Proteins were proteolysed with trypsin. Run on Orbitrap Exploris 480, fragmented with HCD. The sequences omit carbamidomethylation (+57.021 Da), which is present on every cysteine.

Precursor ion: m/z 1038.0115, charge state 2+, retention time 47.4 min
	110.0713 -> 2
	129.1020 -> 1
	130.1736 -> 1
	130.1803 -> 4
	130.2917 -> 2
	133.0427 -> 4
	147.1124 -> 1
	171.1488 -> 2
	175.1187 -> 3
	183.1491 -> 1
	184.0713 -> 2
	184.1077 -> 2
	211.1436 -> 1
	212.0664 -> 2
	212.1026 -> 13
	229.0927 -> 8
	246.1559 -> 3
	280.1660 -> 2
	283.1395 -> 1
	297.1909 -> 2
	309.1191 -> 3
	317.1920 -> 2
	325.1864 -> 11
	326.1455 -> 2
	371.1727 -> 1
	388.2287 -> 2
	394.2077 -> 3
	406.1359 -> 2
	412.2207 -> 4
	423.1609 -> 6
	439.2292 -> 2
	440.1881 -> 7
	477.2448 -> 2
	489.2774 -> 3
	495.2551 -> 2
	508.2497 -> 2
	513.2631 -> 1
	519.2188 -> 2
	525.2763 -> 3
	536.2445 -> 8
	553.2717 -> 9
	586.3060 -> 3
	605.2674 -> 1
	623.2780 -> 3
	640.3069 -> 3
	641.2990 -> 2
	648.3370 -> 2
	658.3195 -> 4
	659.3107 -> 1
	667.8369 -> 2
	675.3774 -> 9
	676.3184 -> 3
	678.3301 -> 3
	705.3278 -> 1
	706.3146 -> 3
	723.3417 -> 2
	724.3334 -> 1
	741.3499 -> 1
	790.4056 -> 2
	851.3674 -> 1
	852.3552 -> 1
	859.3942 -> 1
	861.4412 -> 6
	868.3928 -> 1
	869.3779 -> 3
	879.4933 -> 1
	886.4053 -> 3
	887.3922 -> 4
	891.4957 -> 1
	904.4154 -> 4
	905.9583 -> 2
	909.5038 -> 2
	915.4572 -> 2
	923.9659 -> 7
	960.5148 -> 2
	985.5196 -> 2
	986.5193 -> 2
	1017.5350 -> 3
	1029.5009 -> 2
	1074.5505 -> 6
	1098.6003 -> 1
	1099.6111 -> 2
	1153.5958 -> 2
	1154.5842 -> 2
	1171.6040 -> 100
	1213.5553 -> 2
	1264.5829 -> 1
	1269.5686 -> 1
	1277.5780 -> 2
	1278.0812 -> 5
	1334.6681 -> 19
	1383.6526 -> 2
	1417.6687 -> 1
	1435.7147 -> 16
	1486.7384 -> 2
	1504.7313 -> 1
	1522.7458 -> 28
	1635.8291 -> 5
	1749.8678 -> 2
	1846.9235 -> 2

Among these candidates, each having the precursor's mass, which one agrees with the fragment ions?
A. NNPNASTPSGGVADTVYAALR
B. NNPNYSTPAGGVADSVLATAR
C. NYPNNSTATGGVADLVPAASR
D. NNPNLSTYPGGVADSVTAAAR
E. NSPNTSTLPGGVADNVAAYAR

Best fit: D

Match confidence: 99%
Ion assignments: {"175.1187": "y1", "184.1077": "int(NP-CO)", "212.0664": "b2-NH3", "212.1026": "int(NP)", "229.0927": "b2", "246.1559": "y2", "309.1191": "b3-NH3", "317.1920": "y3", "325.1864": "int(PNL)", "326.1455": "b3", "388.2287": "y4", "412.2207": "int(PNLS)", "423.1609": "b4-NH3", "439.2292": "int(NPNL)", "440.1881": "b4", "489.2774": "y5", "513.2631": "int(PNLST)", "525.2763": "a5", "536.2445": "b5-NH3", "553.2717": "b5", "586.3060": "y13++", "623.2780": "b6-NH3", "640.3069": "b6", "667.8369": "y14++", "675.3774": "y7", "723.3417": "b7-H2O", "741.3499": "b7", "790.4056": "y8", "861.4412": "y9", "886.4053": "b8-H2O", "887.3922": "b8-NH3", "904.4154": "b8", "915.4572": "y19-NH3++", "923.9659": "y19++", "960.5148": "y10", "1017.5350": "y11", "1029.5009": "precursor-NH3++", "1074.5505": "y12", "1153.5958": "y13-H2O", "1154.5842": "y13-NH3", "1171.6040": "y13", "1334.6681": "y14", "1435.7147": "y15", "1504.7313": "y16-H2O", "1522.7458": "y16", "1635.8291": "y17", "1749.8678": "y18", "1846.9235": "y19"}